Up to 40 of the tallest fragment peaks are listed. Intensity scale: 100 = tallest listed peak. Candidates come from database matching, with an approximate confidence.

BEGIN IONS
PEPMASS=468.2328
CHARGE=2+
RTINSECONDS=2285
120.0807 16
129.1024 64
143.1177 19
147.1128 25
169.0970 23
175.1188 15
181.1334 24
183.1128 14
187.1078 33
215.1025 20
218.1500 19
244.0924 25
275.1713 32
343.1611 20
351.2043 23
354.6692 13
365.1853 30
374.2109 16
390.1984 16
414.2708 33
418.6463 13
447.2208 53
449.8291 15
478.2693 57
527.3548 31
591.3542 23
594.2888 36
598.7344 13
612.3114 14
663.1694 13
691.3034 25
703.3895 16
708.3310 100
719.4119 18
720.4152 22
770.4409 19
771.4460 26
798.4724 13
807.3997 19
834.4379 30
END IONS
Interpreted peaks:
Imm-F: 120.0807
y1-H2O: 129.1024
y1: 147.1128
y2: 218.1500
internal DGA: 244.0924
y3: 275.1713
y7²⁺: 354.6692
y4: 390.1984
y5: 447.2208
y6: 594.2888
y7-NH3: 691.3034
y7: 708.3310
y8: 807.3997
Call: AGVNFGDGAK [0.99]
Molecular formula: C40H62N12O14; Theoretical neutral mass: 934.4508 Da; Error: +0.2 ppm; Share of listed intensity explained: 43%; Bonds covered: 8 of 9; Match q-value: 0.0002; Protein: Uncharacterized protein (CHLRE_02g077401v5, A0A2K3E099); Residues: 91-100; Species: Chlamydomonas reinhardtii; Residues the ladder does not order: A1-G2

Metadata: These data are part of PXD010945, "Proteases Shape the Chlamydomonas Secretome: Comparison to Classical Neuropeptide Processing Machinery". Source species: Chlamydomonas reinhardtii. Recorded for this sample: material: soluble secretome of mating gametes; extract: SDS-PAGE gel slice, tryptic digest. Digestion enzyme: trypsin. Acquisition was done on Orbitrap Fusion.